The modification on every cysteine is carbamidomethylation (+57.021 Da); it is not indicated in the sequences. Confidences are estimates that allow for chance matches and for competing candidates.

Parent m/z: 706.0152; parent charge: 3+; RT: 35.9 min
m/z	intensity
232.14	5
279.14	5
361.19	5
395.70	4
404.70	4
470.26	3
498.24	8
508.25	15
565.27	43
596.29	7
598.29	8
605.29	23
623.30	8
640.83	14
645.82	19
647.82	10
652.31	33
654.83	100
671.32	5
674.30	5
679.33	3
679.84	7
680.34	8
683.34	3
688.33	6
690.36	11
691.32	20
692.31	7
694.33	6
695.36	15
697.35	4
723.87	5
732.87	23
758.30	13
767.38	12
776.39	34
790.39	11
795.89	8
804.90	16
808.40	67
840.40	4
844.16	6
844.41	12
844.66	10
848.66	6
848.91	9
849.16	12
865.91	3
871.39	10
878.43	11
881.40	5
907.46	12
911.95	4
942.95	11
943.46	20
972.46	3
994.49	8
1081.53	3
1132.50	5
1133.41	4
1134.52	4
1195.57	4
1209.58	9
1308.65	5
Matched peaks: 232.14 [y2]; 361.19 [y3]; 395.70 [y8-18(2+)]; 404.70 [y8(2+)]; 508.25 [y4]; 565.27 [y5]; 596.29 [b11-18(2+)]; 605.29 [b11(2+)]; 645.82 [b12-18(2+)]; 652.31 [y6]; 654.83 [b12(2+)]; 691.32 [y7-18]; 692.31 [y7-17]; 695.36 [b13-18(2+)]; 723.87 [b14-18(2+)]; 732.87 [b14(2+)]; 767.38 [b15-18(2+)]; 776.39 [b15(2+)]; 790.39 [y8-18]; 795.89 [b16-18(2+)]; 804.90 [b16(2+)]; 808.40 [y8]; 878.43 [b17(2+)]; 881.40 [b8]; 907.46 [y9]; 942.95 [b18(2+)]; 943.46 [b18(2+) iso1]; 994.49 [b9]; 1081.53 [b10]; 1209.58 [b11]; 1308.65 [b12]
Match: LASEHDIDLSQVVGSGFEGR, firm
Modifications: none
Molecular formula: C90H142N26O33
Theoretical neutral mass: 2115.0233 Da
Explained intensity: 72%
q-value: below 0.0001
Neutral mass: 2115.024 Da
Residues the ladder does not order: L1-D8, V13-G14, G19-R20

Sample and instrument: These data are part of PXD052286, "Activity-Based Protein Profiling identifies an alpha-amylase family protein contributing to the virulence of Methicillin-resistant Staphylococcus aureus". Organism: Staphylococcus aureus. Sample conditions: strain: USA300 JE2; material: cells; medium: tryptic soy agar with 100 mM MgCl2; time: 24 h growth; extract: streptavidin enrichment of probe-labelled proteins. Enzymatic digestion was performed using trypsin. The fragmentation method was CID, and the measurements were made on LTQ Orbitrap.